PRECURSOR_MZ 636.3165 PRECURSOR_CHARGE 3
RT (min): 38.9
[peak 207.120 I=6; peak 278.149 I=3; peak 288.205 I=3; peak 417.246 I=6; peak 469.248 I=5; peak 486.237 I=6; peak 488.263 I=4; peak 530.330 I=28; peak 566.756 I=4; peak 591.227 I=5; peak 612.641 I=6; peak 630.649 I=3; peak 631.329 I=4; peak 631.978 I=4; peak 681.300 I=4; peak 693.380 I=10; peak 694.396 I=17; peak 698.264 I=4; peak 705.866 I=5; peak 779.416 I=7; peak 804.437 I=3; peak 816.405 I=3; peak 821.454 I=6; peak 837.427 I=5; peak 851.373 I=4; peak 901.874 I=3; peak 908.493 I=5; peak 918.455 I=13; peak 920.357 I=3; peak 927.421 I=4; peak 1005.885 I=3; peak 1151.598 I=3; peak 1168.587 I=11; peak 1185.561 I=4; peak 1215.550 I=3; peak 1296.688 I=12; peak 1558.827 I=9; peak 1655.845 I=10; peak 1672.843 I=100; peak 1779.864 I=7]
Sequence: AYDFNKPYSQYLELR, firm
PTMs: none; Elemental formula: C89H127N21O26; Calculated mass: 1905.9261 Da; Mass error: +0.8 ppm; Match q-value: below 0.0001; Precursor neutral mass: 1905.928 Da; Residues whose order the peaks leave open: P7-Y8, L14-R15
Matched peaks: y2 = 288.205; y3 = 417.246; y4 = 530.330; y14^3+ = 612.641; precursor-17^3+ = 630.649; y5 = 693.380; y11^2+ = 705.866; y12^2+ = 779.416; y6-17 = 804.437; y6 = 821.454; y7 = 908.493; y14^2+ = 918.455; y9 = 1168.587; y10 = 1296.688; y13 = 1672.843

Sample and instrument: Species: Flavobacterium johnsoniae. The protease used was trypsin. Recorded on timsTOF Pro.